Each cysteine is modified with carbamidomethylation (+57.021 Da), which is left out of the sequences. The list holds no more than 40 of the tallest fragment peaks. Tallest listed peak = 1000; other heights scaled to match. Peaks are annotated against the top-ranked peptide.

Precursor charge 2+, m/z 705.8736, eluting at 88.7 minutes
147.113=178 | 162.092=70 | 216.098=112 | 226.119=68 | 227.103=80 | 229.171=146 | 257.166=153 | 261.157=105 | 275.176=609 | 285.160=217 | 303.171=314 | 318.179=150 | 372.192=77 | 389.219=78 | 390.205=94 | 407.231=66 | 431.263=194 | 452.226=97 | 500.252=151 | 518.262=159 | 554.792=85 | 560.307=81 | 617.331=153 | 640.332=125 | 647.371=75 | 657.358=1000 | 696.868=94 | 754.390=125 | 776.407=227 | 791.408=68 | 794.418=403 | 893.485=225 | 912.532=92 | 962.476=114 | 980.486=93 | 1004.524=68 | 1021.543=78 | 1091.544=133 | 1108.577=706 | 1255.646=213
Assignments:
y1 +K 147.113
y2 +N 261.157
y3 +G 318.179
y4 +L 431.263
y5 +E 560.307
y6 +P 657.358
y7 +H 794.418
y8 +V 893.485
y9 +Q 1021.543
y10 +S 1108.577
y10²⁺ 554.792
y11 +F 1255.646
b2 +(+42.01)-IF 303.171
b3 +S 390.205
b4 +Q 518.262
b5 +V 617.331
b6 +H 754.390
b8 +PE 980.486
y6-NH3 640.332
y7-H2O 776.407
y9-NH3 1004.524
y10-NH3 1091.544
b2-H2O 285.160
b3-H2O 372.192
b4-H2O 500.252
b8-H2O 962.476
a2 275.176
precursor-H2O²⁺ 696.868
int(SQ) 216.098
int(PE) 227.103
int(SQVH) 452.226
Candidate peptides: {"(+42.01)-IFSQVHPELGNK": 0.90}
Chemical formula: C64H99N17O19
Precursor mass error: +1.7 ppm
Matched intensity: 89%
Backbone bonds with an ion: 11 of 11
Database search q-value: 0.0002
Order not fixed by the main ion series: none

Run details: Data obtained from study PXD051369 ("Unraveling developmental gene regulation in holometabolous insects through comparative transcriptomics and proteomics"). Sample organism: Bombyx mori. Digested with trypsin. Spectra from Orbitrap Exploris 480, fragmentation method HCD.